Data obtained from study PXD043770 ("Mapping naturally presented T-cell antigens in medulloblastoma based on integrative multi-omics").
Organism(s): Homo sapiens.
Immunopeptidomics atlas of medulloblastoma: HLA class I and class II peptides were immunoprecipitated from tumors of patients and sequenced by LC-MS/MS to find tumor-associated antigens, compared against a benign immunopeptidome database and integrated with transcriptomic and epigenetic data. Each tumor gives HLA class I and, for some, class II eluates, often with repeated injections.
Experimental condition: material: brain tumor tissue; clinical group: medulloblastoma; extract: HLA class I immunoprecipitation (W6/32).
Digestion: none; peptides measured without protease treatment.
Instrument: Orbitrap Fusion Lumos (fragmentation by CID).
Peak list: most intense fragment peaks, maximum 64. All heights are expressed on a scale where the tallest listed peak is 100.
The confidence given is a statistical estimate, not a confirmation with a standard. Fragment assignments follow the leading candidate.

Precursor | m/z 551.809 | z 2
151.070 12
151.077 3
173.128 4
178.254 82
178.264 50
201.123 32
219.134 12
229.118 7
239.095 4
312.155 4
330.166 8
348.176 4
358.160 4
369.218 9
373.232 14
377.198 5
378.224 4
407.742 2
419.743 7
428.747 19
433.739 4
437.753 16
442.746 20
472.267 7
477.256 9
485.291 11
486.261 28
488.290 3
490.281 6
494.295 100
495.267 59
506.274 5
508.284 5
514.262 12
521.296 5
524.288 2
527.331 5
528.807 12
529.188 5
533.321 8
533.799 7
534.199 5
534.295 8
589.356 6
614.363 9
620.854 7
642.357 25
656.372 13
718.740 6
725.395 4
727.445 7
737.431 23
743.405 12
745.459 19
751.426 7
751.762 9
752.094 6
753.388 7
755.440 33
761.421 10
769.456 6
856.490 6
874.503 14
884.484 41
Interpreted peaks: {"y2 +SL": 219.134, "y3 +E": 348.176, "y5 +KI": 589.356, "y6 +R": 745.459, "y6²⁺": 373.232, "y7 +E": 874.503, "y7²⁺": 437.753, "y8²⁺ +L": 494.295, "b2 +DL": 229.118, "b3 +E": 358.160, "b4 +R": 514.262, "b5 +K": 642.357, "b6 +I": 755.440, "b6²⁺": 378.224, "b7 +E": 884.484, "b7²⁺": 442.746, "b8²⁺ +S": 486.261, "y6-H2O": 727.445, "y7-H2O": 856.490, "y7-H2O²⁺": 428.747, "y8-H2O²⁺": 485.291, "b6-H2O": 737.431, "b6-H2O²⁺": 369.218, "b7-H2O²⁺": 433.739, "b8-H2O²⁺": 477.256, "a2": 201.123, "a3": 330.166, "a5": 614.363, "int LERK": 527.331}
Match: DLERKIESL (confident)
PTMs: none | Intensity explained: 56% | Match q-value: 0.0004 | Protein: Glial fibrillary acidic protein (GFAP, P14136) | Residues: 185-193 | Protein's organism: Homo sapiens